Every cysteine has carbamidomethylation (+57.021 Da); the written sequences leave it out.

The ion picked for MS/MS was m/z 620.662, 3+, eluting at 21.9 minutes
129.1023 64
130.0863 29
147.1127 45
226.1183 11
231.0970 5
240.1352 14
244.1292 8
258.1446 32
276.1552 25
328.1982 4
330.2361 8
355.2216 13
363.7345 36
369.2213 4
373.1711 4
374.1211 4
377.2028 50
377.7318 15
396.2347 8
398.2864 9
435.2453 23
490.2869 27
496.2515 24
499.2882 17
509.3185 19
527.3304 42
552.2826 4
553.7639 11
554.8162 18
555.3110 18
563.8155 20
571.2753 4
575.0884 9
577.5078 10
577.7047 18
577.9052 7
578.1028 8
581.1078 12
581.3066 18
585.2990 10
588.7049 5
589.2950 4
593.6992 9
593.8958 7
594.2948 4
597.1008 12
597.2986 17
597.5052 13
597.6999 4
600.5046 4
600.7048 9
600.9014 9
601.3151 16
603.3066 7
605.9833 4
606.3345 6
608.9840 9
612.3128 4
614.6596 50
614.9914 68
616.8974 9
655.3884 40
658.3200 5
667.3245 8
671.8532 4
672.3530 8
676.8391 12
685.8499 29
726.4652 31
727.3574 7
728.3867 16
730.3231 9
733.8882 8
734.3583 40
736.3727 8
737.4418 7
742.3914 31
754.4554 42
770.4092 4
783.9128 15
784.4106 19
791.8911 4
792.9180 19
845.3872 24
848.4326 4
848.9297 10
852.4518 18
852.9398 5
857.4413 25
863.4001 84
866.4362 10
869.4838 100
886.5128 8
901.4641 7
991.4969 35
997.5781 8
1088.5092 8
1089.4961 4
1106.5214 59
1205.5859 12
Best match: RKIEQVDKEDEITEK (very high, 99%)
Taxon: Homo sapiens
Order taken from the database: R1-I3, D10-E11
Peak assignments: 129.1023: y1-H2O, 130.0863: y1-NH3, 147.1127: y1, 231.0970: TE internal, 244.1292: DK internal, 258.1446: y2-H2O, 276.1552: y2, 328.1982: b5^2+, 369.2213: b6-NH3^2+, 373.1711: DKE internal, 374.1211: EDE internal, 377.2028: y3, 377.7318: b6^2+, 398.2864: b3, 435.2453: b7^2+, 490.2869: y4, 496.2515: y8^2+, 499.2882: b8^2+, 509.3185: b4-H2O, 527.3304: b4, 553.7639: y9^2+, 563.8155: b9^2+, 594.2948: y10-H2O^2+, 601.3151: y5-H2O, 614.6596: parent-H2O^3+, 614.9914: parent-NH3^3+, 655.3884: b5, 658.3200: y11-H2O^2+, 667.3245: y11^2+, 676.8391: b11-H2O^2+, 685.8499: b11^2+, 726.4652: a6, 734.3583: y6, 742.3914: b12^2+, 754.4554: b6, 783.9128: b13-H2O^2+, 784.4106: b13-H2O^2+ iso1, 792.9180: b13^2+, 845.3872: y7-H2O, 848.4326: b14-H2O^2+, 848.9297: b14-NH3^2+, 857.4413: b14^2+, 863.4001: y7, 869.4838: b7, 991.4969: y8, 997.5781: b8, 1088.5092: y9-H2O, 1089.4961: y9-NH3, 1106.5214: y9, 1205.5859: y10

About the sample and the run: The sample material stems from Homo sapiens. The sample: strain: U2OS; treatment: hydroxyurea; time: 24 h; extract: His10-SUMO-2 conjugate purification (denaturing). Proteins were proteolysed with trypsin. Frag. method: HCD.